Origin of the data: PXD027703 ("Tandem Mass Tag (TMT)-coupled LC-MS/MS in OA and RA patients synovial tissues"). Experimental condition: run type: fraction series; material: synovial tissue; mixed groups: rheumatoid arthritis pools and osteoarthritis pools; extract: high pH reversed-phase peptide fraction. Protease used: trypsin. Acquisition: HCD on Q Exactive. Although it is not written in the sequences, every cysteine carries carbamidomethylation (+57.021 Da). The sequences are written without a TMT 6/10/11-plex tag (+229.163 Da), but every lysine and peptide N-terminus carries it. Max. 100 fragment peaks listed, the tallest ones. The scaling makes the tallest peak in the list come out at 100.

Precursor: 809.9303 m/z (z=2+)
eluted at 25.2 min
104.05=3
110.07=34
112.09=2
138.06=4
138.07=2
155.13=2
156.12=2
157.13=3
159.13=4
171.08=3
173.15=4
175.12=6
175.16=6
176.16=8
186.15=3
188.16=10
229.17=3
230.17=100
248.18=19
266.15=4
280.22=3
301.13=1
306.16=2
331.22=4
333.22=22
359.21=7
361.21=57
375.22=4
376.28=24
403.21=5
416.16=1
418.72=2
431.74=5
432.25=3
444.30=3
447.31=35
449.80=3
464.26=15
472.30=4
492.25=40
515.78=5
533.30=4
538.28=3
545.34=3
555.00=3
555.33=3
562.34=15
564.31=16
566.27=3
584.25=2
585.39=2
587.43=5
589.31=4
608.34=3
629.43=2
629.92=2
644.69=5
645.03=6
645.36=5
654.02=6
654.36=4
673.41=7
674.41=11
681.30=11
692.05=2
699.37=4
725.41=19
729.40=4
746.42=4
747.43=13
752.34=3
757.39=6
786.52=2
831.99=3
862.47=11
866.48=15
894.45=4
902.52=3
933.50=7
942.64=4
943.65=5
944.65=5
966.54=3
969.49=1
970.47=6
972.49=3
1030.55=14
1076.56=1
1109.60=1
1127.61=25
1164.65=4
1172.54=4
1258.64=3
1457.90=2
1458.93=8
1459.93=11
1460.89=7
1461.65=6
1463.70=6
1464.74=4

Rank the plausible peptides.
- MMPPAHYDAK	very high, 99%

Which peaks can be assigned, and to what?
376.28 = y1; 447.31 = y2; 562.34 = y3; 725.41 = y4; 862.47 = y5; 431.74 = y5++; 933.50 = y6; 1030.55 = y7; 515.78 = y7++; 1127.61 = y8; 564.31 = y8++; 1258.64 = y9; 361.21 = b1; 492.25 = b2; 589.31 = b3; 757.39 = b5; 894.45 = b6; 1172.54 = b8; 1109.60 = y8-H2O; 333.22 = a1; 464.26 = a2; 729.40 = a5; 266.15 = int(PPA); 301.13 = int(HY); 306.16 = int(PAH); 403.21 = int(PPAH); 416.16 = int(HYD); 566.27 = int(PPAHY); 584.25 = int(PAHYD); 681.30 = int(PPAHYD); 104.05 = imm(M); 110.07 = imm(H); 230.17 = tag ion

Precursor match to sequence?
Compared with the calculated m/z (809.9279), the error amounts to +2.9 ppm.

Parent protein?
Annexin A6 (ANXA6, P08133), residues 433 to 442.